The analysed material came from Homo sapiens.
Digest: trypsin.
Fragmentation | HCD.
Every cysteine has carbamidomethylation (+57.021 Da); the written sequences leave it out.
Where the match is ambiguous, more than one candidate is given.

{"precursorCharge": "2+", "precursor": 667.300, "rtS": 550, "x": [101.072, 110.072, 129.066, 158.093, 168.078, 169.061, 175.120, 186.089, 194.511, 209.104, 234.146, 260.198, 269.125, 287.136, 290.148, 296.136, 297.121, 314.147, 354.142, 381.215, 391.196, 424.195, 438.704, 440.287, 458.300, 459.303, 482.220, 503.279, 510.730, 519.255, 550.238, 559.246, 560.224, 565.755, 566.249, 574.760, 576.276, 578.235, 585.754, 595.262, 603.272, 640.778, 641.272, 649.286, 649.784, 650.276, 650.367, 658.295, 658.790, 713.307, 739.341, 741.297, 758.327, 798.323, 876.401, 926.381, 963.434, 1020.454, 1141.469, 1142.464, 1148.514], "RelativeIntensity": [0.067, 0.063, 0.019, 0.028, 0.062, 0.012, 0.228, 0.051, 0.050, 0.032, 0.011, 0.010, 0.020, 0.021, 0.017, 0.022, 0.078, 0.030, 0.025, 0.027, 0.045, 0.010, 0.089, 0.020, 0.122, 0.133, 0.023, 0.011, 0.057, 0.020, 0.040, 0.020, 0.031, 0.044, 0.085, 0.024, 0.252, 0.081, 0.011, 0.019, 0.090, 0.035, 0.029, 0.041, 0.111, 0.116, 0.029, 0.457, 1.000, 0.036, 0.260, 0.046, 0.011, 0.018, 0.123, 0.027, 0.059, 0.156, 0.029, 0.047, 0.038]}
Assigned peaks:
| m/z | ion |
|---|---|
| 175.120 | y1 |
| 290.148 | y2 |
| 391.196 | y3 |
| 519.255 | y4 |
| 576.276 | y5 |
| 739.341 | y6 |
| 876.401 | y7 |
| 438.704 | y7 2+ |
| 963.434 | y8 |
| 482.220 | y8 2+ |
| 1020.454 | y9 |
| 510.730 | y9 2+ |
| 1148.514 | y10 |
| 574.760 | y10 2+ |
| 603.272 | y11 2+ |
| 186.089 | b2 |
| 314.147 | b3 |
| 595.262 | b6 |
| 758.327 | b7 |
| 559.246 | y5-NH3 |
| 565.755 | y10-H2O 2+ |
| 566.249 | y10-NH3 2+ |
| 168.078 | b2-H2O |
| 169.061 | b2-NH3 |
| 296.136 | b3-H2O |
| 297.121 | b3-NH3 |
| 354.142 | b4-NH3 |
| 578.235 | b6-NH3 |
| 741.297 | b7-NH3 |
| 798.323 | b8-NH3 |
| 926.381 | b9-NH3 |
| 1141.469 | b11-H2O |
| 1142.464 | b11-NH3 |
| 101.072 | a1 |
| 158.093 | a2 |
| 658.295 | p-H2O 2+ |
| 658.790 | p-NH3 2+ |
| 269.125 | int. GQT-H2O |
| 287.136 | int. GQT |
| 110.072 | imm H |
Proposed peptide: QGQGSHYGQTDR (confident)
Formula: C53H80N20O21 | Calculated mass: 1332.5807 Da | Cleavages seen: 11 of 11 | Observed mass: 1332.585 Da | Order not shown by the fragments: none